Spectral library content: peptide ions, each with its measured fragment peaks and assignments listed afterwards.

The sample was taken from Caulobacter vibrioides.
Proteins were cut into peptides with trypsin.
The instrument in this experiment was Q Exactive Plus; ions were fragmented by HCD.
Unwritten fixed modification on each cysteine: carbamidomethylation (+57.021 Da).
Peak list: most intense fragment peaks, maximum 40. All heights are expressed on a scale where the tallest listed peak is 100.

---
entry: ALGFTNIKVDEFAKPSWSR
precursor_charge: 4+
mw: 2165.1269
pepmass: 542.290
mz: [157.134, 175.120, 177.103, 185.129, 200.139, 205.097, 216.097, 228.015, 270.108, 389.181, 521.087, 533.564, 535.261, 554.282, 561.064, 579.071, 593.650, 632.314, 661.337, 666.394, 690.340, 725.373, 753.389, 760.414, 781.913, 831.435, 889.462, 986.496, 1222.593]
intensity: [30, 2, 12, 7, 5, 2, 2, 4, 10, 2, 3, 100, 2, 4, 38, 7, 2, 35, 7, 6, 2, 8, 2, 5, 1, 2, 3, 2, 3]
label: ["a2", "y1", null, "b2", null, null, null, null, null, null, null, null, "y4", "y9(2+)", null, null, null, "y5", "y11(2+)", null, null, "y12(2+)", null, "y6", "y13(2+)", "y7", "y15(2+)", null, "y10"]
Confidence in the match: secure, 99%

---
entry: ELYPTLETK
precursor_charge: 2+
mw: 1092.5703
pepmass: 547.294
mz: [84.045, 84.081, 86.097, 97.292, 102.055, 110.072, 115.087, 120.081, 129.102, 136.076, 175.119, 197.128, 199.108, 215.139, 228.769, 243.134, 248.160, 344.697, 377.201, 591.335, 688.390, 851.446]
intensity: [5, 5, 40, 6, 7, 7, 13, 7, 13, 100, 4, 6, 5, 38, 6, 16, 8, 20, 5, 14, 31, 6]
label: ["imm. E-18", "imm. K-17", "imm. L/I", null, "a1", null, null, null, "y1-18", "imm. Y", null, null, "int(PT)", "a2", null, "b2", "y2", "y6(2+)", "y3", "y5", "y6", "y7"]
Confidence in the match: secure, 99%

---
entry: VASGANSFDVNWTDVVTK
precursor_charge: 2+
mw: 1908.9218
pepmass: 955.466
mz: [143.118, 147.113, 171.113, 183.149, 197.129, 198.087, 202.082, 216.098, 223.155, 230.149, 240.134, 248.160, 251.150, 259.141, 287.135, 315.166, 330.141, 347.229, 358.209, 386.202, 417.171, 446.296, 458.297, 483.218, 561.321, 616.271, 662.372, 814.386, 848.452, 937.994, 938.501, 962.494, 1061.569, 1062.559, 1176.587, 1323.658, 1341.695, 1342.704, 1410.686, 1524.737]
intensity: [33, 30, 54, 16, 17, 16, 20, 36, 24, 15, 23, 88, 20, 16, 50, 15, 36, 68, 18, 22, 16, 37, 26, 17, 33, 19, 52, 16, 46, 15, 25, 100, 41, 18, 90, 57, 15, 25, 53, 47]
label: ["a2", "y1", "b2", null, null, "int(ASG-18)", "int(NS)", "int(ASG)", null, "a3", "b3-18", "y2", null, null, "int(ASGA)", "b4", "int(SGAN)", "y3", "a5", "b5", null, "y4", null, "b6-17", "y5", null, "y6", null, "y7", null, null, "y8", "y9", null, "y10", "y11", null, null, "y12", "y13"]
Confidence in the match: secure, 99%